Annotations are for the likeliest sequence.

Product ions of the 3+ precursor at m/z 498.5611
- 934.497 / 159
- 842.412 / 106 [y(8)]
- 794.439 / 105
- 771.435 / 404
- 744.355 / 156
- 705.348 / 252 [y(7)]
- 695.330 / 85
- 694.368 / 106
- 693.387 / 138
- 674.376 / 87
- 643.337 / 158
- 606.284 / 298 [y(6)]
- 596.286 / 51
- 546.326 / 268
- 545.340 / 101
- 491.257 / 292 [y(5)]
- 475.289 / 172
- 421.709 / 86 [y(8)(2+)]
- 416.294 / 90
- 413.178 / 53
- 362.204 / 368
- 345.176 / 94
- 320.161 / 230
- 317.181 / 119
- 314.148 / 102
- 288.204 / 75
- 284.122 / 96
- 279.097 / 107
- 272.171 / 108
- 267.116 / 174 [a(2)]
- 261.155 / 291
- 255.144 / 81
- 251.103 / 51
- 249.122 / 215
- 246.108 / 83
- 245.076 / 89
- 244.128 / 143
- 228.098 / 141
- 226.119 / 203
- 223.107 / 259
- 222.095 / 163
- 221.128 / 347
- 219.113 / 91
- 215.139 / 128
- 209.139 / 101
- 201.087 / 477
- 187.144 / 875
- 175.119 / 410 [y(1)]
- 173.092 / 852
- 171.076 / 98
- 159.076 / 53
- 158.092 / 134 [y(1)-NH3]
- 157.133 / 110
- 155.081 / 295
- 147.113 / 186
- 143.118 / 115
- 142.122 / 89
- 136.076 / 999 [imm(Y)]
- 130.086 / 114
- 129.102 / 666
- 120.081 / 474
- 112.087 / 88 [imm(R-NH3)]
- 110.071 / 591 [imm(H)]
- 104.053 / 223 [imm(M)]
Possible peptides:
- MYDELHVDGGTTR - probable, 90%
Mods: none | Elemental formula: C62H96N18O23S | Monoisotopic mass: 1492.6616 Da | Matched intensity: 26% | From protein: Patatin (HYPDE_36343, N0BFR2) | Observed mass: 1492.661 Da

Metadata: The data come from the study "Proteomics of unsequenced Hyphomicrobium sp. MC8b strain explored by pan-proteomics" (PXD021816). Source species: Hyphomicrobium sp. MC8b. Sample details: strain: MC8b; material: cells; medium: mineral minimal medium; time: exponential phase; genome: PRJEB40967. Digestion: trypsin. Instrument: Q Exactive HF.